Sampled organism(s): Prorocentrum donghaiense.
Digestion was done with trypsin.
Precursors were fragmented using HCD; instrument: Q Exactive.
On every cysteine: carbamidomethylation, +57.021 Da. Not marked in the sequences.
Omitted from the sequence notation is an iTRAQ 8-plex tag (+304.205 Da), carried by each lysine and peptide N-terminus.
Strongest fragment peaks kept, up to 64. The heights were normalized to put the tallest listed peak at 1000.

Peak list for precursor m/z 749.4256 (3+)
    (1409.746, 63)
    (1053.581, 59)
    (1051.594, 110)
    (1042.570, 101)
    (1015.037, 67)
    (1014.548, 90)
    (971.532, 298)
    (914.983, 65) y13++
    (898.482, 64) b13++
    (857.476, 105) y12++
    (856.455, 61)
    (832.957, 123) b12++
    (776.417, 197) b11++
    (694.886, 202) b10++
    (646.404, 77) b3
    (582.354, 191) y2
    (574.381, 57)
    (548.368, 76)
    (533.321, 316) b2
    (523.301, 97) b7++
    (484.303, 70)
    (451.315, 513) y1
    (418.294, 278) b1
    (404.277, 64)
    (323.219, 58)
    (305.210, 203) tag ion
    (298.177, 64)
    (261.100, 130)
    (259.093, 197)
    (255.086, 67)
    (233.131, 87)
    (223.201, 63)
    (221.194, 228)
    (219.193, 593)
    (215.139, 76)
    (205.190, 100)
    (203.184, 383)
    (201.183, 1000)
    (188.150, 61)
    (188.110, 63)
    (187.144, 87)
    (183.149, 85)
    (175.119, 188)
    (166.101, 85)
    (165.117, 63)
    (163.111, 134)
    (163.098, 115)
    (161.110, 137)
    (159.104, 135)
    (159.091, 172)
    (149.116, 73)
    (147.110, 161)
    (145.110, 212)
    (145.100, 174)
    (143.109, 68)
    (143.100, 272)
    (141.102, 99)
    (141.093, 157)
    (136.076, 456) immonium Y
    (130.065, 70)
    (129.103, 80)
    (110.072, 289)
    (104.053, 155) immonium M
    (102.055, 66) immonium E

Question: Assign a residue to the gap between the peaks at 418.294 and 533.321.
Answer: The observed gap, 115.027, agrees with the residue mass of aspartate (D), 115.027.

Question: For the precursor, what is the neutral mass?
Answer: The value is 2245.255 Da, the product of (m/z − 1.00728) and 3.

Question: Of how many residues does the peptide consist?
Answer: 14 residues in total.

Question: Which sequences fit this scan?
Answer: {"LDLAGRDLTEYLMK": "99%"}

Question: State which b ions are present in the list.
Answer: b1, b2, b3, b7, b10, b11, b12 and b13.